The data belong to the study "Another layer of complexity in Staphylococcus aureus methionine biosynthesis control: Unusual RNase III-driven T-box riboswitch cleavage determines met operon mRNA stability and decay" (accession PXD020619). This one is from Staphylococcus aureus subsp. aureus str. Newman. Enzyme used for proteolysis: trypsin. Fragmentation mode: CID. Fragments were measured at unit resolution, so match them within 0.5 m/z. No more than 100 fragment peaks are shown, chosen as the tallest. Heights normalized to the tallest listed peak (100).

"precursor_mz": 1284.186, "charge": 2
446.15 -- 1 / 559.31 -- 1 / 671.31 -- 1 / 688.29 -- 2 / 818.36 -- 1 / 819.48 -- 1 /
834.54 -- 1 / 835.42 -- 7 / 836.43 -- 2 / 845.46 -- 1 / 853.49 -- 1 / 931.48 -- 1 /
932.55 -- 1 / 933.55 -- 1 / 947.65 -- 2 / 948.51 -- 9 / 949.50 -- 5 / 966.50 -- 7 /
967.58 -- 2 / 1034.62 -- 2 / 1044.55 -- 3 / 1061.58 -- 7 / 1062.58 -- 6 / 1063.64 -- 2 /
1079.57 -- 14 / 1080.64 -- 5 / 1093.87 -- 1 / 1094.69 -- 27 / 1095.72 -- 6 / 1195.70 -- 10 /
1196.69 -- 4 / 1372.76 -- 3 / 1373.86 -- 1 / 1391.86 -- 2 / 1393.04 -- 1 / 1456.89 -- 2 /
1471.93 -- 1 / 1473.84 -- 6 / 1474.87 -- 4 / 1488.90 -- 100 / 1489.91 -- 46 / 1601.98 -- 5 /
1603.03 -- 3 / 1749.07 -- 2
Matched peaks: b5-H2O (559.31) | b8-H2O (948.51) | b8 (966.50) | b8 isotope (967.58) | y19-H2O++ (1044.55) | b9-H2O (1061.58) | b9 (1079.57) | b9 isotope (1080.64) | y10 (1094.69) | y10 isotope (1095.72) | y11 (1195.70) | y11 isotope (1196.69) | b12 (1372.76) | y13 (1391.86) | y13 isotope (1393.04) | b13 (1473.84) | b13 isotope (1474.87) | y14 (1488.90) | y14 isotope (1489.91) | y15 (1601.98) | y15 isotope (1603.03)
Best candidate: ISFNDIEFLPPVTPPNNVIAFGR(+10)
Confidence in the match: 0.90
Could also be: none close
PTMs: a heavy SILAC label on R23 | Molecular formula: C114[13C]6H181N25[15N]4O33 | Explained intensity: 85% | Bond coverage: 5 of 22 | Source protein: Uncharacterized protein SAV0968 (SAV0968, Q99VC2) | Protein's organism: Staphylococcus aureus | Precursor neutral mass: 2566.357 Da